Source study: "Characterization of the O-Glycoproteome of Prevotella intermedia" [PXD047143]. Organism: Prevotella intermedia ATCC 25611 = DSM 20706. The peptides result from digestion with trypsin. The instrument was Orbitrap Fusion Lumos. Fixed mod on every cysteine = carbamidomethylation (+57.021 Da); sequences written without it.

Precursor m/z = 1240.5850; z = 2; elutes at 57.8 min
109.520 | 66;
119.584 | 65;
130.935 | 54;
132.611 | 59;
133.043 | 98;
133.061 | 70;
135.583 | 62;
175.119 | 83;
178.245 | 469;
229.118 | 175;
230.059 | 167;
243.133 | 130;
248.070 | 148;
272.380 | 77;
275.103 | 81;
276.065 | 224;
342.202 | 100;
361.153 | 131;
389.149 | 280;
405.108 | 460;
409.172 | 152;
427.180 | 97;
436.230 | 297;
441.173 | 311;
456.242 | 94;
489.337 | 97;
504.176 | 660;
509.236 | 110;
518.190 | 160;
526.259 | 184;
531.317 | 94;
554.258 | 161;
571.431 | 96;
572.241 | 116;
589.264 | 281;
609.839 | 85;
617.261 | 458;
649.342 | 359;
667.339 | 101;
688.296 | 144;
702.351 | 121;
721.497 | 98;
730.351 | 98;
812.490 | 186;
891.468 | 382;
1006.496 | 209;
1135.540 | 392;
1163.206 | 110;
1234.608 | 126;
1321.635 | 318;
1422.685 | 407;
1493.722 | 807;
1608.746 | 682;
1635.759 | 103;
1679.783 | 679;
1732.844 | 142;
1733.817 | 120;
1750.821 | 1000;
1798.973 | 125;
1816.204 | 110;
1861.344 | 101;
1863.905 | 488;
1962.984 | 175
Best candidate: LN(+0.98)CEVIAADATSVEDLENVFNR
How sure: high, 95%
Mods: deamidation on N2; Calculated mass: 2479.1537 Da; Precursor mass error: +0.7 ppm; Bonds covered: 17 of 21; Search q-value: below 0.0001; Measured neutral mass: 2479.155 Da; Residues the ladder does not order: L1-N2, L16-E17, N18-V19, F20-N21
Assignments: immonium C(cam) at 133.04 | y1 at 175.12 | b2 at 229.12 | int. LE at 243.13 | int. N(+0.98)C-CO at 248.07 | int. N(+0.98)C at 276.07 | int. EVI at 342.20 | a3 at 361.15 | b3 at 389.15 | int. N(+0.98)CE at 405.11 | y3 at 436.23 | int. LENV at 456.24 | int. N(+0.98)CEV at 504.18 | b4 at 518.19 | a5 at 589.26 | b5 at 617.26 | y5 at 649.34 | a6 at 702.35 | b6 at 730.35 | y7 at 891.47 | y8 at 1006.50 | y9 at 1135.54 | y10 at 1234.61 | y11 at 1321.64 | y12 at 1422.69 | y13 at 1493.72 | y14 at 1608.75 | y15 at 1679.78 | y16-NH3 at 1733.82 | y16 at 1750.82 | y17 at 1863.91 | y18 at 1962.98